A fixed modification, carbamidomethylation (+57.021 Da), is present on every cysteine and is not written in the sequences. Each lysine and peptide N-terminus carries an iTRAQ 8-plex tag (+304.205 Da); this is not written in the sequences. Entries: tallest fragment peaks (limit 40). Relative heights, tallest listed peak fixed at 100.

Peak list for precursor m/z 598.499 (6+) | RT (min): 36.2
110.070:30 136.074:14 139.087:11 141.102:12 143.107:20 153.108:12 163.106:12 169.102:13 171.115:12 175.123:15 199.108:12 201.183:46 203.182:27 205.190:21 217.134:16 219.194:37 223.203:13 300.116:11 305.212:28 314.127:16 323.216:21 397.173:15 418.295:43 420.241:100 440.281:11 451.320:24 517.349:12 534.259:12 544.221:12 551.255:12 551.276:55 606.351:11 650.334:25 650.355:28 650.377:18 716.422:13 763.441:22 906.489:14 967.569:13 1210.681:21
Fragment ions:
mz,ion
175.123,y1
534.259,y4
1210.681,y7
420.241,b1
551.276,b2
650.355,b3
763.441,b4
Candidate: DMVLPTDTEVAPAKDAIPFKETER
Probability: 0.90
Mods: only the fixed ones
Chemical formula: C138[13C]21H261N38[15N]3O49S
Theoretical neutral mass: 3584.9528 Da
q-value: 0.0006
Protein: Microtubule-associated protein (MAP4, A0ABI8AQJ9)
Organism: Felis catus
Order not fixed by the main ion series: P5-I17, P18-K20, E21-E23

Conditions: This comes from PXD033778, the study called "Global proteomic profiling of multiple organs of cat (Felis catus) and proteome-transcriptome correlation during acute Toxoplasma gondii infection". The origin of the sample is Felis catus. Sample conditions: time: 7 days post-infection. The digesting enzyme was trypsin. The instrument used was TripleTOF 5600.